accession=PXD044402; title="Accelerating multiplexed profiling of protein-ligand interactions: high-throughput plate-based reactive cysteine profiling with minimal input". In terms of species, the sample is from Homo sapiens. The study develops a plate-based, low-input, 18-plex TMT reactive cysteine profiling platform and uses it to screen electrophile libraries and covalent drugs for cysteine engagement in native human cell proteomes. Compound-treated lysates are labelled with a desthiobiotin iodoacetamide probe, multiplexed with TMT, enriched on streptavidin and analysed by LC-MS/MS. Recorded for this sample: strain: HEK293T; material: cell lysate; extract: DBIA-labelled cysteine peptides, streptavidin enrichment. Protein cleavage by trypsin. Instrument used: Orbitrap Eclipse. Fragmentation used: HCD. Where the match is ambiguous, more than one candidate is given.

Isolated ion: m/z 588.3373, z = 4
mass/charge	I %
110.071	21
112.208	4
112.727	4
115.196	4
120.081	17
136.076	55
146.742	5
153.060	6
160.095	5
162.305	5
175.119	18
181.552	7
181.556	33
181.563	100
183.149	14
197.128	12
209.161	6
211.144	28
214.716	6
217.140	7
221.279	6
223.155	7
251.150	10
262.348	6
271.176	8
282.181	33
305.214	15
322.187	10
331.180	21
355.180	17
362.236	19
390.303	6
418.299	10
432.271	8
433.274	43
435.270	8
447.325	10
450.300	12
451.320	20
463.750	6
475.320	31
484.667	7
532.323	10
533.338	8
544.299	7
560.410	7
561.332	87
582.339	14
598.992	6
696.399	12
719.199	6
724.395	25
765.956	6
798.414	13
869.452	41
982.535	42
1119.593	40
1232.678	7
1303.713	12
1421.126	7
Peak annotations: 110.071 -> Imm-H | 120.081 -> Imm-F | 136.076 -> Imm-Y | 175.119 -> y_1 | 183.149 -> int LP-CO | 211.144 -> int LP | 223.155 -> int LH-CO | 251.150 -> int LH | 271.176 -> y_2-NH3 | 282.181 -> int PLA | 305.214 -> whole tag | 322.187 -> int ALH | 433.274 -> b_1 | 435.270 -> y_3 | 532.323 -> int PLALH | 533.338 -> a_2 | 544.299 -> b_2-NH3 | 561.332 -> b_2 | 582.339 -> y_4 | 696.399 -> a_3 | 724.395 -> b_3 | 798.414 -> y_6 | 869.452 -> y_7 | 982.535 -> y_8 | 1119.593 -> y_9 | 1232.678 -> y_10 | 1303.713 -> y_11
What it could be:
* [TMTpro]-QQYLPLALHLASEFFLR (almost certain)
Theoretical neutral mass: 2349.3170 Da
Mass error: +1.3 ppm
Intensity explained: 59%
Backbone bonds with an ion: 12 of 16
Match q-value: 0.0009
Source protein: Sister chromatid cohesion protein PDS5 homolog A (PDS5A, Q29RF7)
Residues: 64-80
Precursor neutral mass: 2349.320 Da
Stretches of unproven order: L4-L6, S12-E13, F15-L16